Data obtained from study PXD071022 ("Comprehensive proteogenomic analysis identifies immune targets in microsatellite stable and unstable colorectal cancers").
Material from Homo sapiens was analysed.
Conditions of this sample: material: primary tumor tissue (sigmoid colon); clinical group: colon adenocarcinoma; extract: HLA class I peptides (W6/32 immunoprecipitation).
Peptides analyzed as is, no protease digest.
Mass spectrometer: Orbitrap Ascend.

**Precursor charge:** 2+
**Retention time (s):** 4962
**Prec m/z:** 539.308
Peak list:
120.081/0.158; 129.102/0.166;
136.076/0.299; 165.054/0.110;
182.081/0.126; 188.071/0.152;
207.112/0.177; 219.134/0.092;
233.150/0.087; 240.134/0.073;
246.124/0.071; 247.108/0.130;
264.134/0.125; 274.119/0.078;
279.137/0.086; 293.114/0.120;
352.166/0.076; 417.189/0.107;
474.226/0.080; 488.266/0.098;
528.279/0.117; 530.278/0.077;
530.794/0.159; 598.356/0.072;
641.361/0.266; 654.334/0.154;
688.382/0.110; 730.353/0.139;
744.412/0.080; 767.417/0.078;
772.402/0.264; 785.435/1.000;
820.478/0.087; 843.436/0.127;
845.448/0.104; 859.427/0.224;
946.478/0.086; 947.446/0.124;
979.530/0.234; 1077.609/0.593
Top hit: KEVAGIKFW - fairly confident, 90%
Calculated mass: 1076.6019 Da
Matched intensity: 19%
Bond coverage: 3 of 8
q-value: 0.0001
Species: Homo sapiens
Measured neutral mass: 1076.601 Da
Ions assigned:
120.08  F immonium
240.13  b2-H2O
352.17  y2
530.79  p-NH3^2+
598.36  b6
820.48  y7
1077.61  p